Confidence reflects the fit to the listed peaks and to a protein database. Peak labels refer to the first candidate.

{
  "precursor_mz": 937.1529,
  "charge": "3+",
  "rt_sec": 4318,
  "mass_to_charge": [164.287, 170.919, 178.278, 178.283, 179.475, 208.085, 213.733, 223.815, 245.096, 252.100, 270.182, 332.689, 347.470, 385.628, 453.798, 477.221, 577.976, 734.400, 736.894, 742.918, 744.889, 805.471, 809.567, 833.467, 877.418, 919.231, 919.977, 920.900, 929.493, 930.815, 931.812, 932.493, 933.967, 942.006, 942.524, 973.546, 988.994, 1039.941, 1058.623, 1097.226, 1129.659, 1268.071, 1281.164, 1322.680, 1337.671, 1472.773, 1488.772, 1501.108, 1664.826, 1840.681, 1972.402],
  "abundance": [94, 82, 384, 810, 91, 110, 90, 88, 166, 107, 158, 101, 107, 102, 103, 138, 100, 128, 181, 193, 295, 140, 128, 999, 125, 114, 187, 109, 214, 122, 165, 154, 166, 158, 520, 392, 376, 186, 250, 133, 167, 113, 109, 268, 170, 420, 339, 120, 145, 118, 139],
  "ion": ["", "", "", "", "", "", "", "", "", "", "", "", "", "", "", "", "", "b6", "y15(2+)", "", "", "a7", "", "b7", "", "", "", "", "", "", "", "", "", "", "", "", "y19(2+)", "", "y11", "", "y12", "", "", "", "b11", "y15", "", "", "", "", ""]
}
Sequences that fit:
* RVSPFFVPM[Oxidation]M[Oxidation]IPDMATGQISIALGAK (prob. 55%)
* something unlisted (prob. 45%)
Observed mass: 2808.437 Da

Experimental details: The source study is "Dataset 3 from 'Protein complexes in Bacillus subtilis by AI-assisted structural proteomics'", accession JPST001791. This sample is of Bacillus subtilis subsp. subtilis str. 168 origin. The sample: strain: 168; material: cells, soluble proteome; treatment: in-cell crosslinking with DSSO; extract: crosslinked peptides enriched by cation exchange and size exclusion chromatography. Protease used: trypsin. The experiment used Orbitrap Fusion Lumos as its mass spectrometer.